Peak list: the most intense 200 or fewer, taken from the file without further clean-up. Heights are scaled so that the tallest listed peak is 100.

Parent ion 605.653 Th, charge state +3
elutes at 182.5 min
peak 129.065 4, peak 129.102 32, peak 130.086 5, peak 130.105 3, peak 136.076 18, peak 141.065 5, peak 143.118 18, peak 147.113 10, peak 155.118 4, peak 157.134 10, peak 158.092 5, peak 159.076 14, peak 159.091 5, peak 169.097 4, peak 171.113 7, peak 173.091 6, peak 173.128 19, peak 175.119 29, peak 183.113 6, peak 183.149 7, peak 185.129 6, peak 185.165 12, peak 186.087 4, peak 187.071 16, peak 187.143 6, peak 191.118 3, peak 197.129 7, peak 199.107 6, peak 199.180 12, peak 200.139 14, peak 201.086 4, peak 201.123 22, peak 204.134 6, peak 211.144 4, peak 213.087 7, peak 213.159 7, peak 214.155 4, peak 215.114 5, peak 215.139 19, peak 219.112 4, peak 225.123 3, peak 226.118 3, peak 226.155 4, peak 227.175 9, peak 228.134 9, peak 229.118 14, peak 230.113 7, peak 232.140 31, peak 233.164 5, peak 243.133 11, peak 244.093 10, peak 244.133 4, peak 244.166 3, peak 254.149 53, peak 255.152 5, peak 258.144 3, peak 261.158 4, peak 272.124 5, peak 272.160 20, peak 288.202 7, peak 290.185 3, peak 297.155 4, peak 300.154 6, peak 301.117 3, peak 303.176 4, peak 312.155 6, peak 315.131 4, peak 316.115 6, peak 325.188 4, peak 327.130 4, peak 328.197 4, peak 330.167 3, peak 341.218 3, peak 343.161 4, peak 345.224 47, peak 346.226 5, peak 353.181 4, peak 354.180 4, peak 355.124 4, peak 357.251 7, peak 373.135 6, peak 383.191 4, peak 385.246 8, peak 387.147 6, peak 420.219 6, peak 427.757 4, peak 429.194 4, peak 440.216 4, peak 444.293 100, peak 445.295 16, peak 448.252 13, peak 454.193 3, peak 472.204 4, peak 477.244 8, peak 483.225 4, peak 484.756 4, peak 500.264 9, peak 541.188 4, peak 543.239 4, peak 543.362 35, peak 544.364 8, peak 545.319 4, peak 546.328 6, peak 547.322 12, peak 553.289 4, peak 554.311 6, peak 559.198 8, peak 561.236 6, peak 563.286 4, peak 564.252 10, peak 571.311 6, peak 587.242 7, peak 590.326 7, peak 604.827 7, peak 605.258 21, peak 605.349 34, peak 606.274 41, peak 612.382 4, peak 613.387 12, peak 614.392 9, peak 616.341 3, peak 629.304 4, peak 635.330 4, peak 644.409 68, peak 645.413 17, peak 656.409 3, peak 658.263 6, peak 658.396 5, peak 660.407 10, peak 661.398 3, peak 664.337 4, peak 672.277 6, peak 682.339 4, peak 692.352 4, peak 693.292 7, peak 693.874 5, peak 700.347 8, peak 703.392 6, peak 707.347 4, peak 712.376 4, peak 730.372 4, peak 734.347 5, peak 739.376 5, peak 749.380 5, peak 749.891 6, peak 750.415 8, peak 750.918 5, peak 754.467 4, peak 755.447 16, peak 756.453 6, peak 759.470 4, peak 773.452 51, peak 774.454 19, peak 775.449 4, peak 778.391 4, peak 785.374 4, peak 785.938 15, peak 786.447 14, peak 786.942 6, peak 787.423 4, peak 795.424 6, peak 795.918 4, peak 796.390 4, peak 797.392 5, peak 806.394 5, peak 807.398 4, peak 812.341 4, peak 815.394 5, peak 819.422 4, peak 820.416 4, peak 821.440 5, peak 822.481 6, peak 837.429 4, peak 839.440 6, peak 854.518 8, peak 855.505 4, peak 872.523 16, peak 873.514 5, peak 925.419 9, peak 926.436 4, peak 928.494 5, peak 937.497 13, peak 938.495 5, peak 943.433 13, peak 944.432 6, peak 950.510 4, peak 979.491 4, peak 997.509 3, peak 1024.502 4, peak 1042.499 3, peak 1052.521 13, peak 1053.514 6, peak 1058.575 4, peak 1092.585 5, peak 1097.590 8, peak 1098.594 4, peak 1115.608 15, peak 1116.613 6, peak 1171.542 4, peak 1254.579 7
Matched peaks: 175.119 [y1], 232.140 [y2], 345.224 [y3], 444.293 [y4], 543.362 [y5], 644.409 [y6], 773.452 [y7], 872.523 [y8], 1058.575 [y10], 1115.608 [y11], 159.076 [b2], 272.160 [b3], 385.246 [b4], 500.264 [b5], 571.311 [b6], 700.347 [b7], 943.433 [b10], 1042.499 [b11], 1171.542 [b12], 158.092 [y1-NH3], 215.114 [y2-NH3], 328.197 [y3-NH3], 755.447 [y7-H2O], 854.518 [y8-H2O], 427.757 [y8-H2O++], 1097.590 [y11-H2O], 707.347 [y14-NH3++], 141.065 [b2-H2O], 254.149 [b3-H2O], 682.339 [b7-H2O], 796.390 [b9-H2O], 925.419 [b10-H2O], 1024.502 [b11-H2O], 1254.579 [b13-H2O], 244.166 [a3], 357.251 [a4], 143.118 [int LG-CO], 171.113 [int LG], 173.091 [int AE-CO], 173.128 [int TV-CO], 183.113 [int TV-H2O], 185.165 [int VL-CO], 187.071 [int DA], 187.143 [int TL-CO], 197.129 [int TL-H2O], 199.180 [int LI-CO], 201.086 [int AE], 201.123 [int TV], 213.159 [int VL], 215.139 [int TL], 227.175 [int LI], 229.118 [int ID], 244.093 [int EGG], 300.154 [int IDA], 312.155 [int VET-H2O], 315.131 [int AEGG], 316.115 [int DAE], 330.167 [int VET], 343.161 [int GGEV], 373.135 [int DAEG], 255.152 [b3-H2O isotope], 346.226 [y3 isotope], 445.295 [y4 isotope], 544.364 [y5 isotope], 645.413 [y6 isotope], 756.453 [y7-H2O isotope], 774.454 [y7 isotope], 944.432 [b10 isotope], 1098.594 [y11-H2O isotope], 1116.613 [y11 isotope]
Plausible peptides:
* GTLIDAEGGEVETVVLGR	99%
Formula: C77H131N21O29
Explained intensity: 53%
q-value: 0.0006
Precursor neutral mass: 1813.937 Da
Residues whose order the peaks leave open: G1-T2, G9-E10

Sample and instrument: Conditions of this sample: organism: Synechococcus; treatment: cyanophage infection. The protease here was trypsin. Tandem mass spectra were obtained on Q Exactive by means of HCD fragmentation.